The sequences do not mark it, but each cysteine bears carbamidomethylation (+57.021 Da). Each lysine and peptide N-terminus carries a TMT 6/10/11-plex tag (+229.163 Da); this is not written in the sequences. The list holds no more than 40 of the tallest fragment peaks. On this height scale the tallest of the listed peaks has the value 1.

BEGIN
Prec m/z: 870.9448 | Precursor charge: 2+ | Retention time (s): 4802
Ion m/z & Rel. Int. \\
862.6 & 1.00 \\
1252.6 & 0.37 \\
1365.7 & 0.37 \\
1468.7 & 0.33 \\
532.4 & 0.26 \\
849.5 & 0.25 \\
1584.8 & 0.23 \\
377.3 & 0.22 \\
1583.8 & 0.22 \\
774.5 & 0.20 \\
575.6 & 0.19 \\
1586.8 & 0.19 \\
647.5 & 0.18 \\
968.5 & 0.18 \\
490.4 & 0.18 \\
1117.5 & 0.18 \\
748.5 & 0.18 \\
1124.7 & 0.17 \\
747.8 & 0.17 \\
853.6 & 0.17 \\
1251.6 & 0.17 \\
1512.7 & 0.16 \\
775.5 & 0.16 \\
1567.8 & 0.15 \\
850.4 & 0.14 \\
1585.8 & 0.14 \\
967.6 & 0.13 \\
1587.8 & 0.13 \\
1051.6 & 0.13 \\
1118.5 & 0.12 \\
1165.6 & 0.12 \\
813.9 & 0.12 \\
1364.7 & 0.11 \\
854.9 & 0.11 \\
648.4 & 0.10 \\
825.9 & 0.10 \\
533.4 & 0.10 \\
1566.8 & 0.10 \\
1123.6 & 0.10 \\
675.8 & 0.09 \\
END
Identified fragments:
mz,ion
774.5,y7
532.4,y9^2 +CE
1251.6,y11 +ST
1364.7,y12 +L
377.3,b1 +F
490.4,b2 +L
967.6,b6
1123.6,b8 +GV
1566.8,b12
Peptide matches:
1) FLSTCEGVNTEVR [0.99]
Theoretical neutral mass: 1739.8715 Da | Precursor mass error: +2.0 ppm | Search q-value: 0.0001 | From protein: Transcription factor HES-1 (HES1, Q14469) | Residues: 124-136 | Species: Homo sapiens | Precursor neutral mass: 1739.875 Da | Order taken from the database: S3-T4, C5-E6, G7-V8, N9-V12

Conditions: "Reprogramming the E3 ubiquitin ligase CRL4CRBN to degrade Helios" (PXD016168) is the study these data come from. The sample under study is from Homo sapiens. Recorded for this sample: run type: fraction series; strain: Jurkat; material: cells; health: T-cell acute lymphoblastic leukemia cell line; time: 4 hours; tmt channels: vehicle (DMSO) x3, ALV1 1 µM, ALV2 1 µM; fraction: 8. The enzyme used for digestion was trypsin. Setup: Orbitrap Fusion Lumos, CID. Expect fragment mass errors of up to 0.5 m/z.